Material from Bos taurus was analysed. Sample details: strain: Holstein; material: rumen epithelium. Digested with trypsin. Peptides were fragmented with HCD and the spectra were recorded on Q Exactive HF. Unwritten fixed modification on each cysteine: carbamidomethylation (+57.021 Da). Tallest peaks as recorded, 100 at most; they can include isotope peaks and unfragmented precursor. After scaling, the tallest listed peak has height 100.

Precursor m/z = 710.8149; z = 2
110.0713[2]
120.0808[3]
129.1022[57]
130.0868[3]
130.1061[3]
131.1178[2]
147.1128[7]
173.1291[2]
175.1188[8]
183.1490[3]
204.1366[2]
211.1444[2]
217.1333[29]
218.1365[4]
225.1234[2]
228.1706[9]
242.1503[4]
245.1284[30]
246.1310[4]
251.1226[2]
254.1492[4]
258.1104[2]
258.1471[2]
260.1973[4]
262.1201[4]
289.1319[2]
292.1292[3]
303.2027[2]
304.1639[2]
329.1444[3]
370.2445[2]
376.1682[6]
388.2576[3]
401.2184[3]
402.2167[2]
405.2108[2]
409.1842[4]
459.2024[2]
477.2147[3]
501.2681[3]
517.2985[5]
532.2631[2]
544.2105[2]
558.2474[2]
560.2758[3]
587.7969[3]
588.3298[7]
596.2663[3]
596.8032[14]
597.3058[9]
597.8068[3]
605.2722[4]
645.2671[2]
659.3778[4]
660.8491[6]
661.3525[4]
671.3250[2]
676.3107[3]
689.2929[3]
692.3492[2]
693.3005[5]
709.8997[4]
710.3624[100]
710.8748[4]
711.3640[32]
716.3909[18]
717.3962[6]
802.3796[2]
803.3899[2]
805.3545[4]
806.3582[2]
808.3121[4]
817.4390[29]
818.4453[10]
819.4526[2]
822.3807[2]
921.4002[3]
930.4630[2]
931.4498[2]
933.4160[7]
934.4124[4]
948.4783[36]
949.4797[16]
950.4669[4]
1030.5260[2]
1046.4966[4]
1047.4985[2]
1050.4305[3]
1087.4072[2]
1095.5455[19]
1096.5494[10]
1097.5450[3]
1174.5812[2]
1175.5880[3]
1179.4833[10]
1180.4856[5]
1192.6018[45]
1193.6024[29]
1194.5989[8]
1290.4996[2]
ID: IQEELDEEMER
Confidence: 90%
Close rivals: none in contention
Precursor mass error: -2.5 ppm
Share of listed intensity explained: 7%
Bonds covered: 7 of 10
Organism: Bos taurus
Observed mass: 1419.615 Da
Assignments: {"1179.48": "y9", "175.12": "y1", "1180.49": "y9 iso1", "693.30": "y5", "242.15": "b2", "808.31": "y6", "921.40": "y7", "1050.43": "y8", "304.16": "y2", "1290.50": "y10-NH3", "645.27": "y10-H2O^2+", "225.12": "b2-NH3"}